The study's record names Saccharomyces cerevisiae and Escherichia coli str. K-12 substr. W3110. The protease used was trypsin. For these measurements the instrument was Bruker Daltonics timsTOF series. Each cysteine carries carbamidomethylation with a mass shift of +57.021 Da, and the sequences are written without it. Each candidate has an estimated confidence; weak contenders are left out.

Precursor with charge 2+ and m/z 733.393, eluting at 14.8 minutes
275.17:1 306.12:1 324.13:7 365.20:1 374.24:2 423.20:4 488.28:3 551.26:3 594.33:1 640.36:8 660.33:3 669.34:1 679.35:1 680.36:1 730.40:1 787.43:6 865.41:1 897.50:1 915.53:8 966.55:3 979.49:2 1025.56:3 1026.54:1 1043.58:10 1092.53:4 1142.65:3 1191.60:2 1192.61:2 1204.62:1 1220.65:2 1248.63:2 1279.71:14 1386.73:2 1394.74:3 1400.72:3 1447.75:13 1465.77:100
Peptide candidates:
- ADHVQKGEINVGAK: 0.99
Modifications: none
Chemical formula: C62H104N20O21
Theoretical neutral mass: 1464.7685 Da
Intensity explained: 85%
Protein: Phosphoribosylformylglycinamidine synthase (purL, Q8XA46)
Organism: Escherichia coli
Order not shown by the fragments: none
Peak assignments: {"1465.77": "precursor+", "1279.71": "y12+", "1043.58": "y10+", "640.36": "y12++", "915.53": "y9+", "324.13": "b3+", "787.43": "y8+", "423.20": "b4+", "1092.53": "b10+", "551.26": "b5+", "1142.65": "y11+", "1394.74": "y13+", "1025.56": "y10-H2O+", "660.33": "b13++", "488.28": "y5+", "374.24": "y4+", "1192.61": "b11+ 13C", "1191.60": "b11+", "1248.63": "b12+", "730.40": "y7+", "306.12": "b3-H2O+", "1026.54": "y10-NH3+", "865.41": "b8+", "679.35": "b6+", "275.17": "y3+"}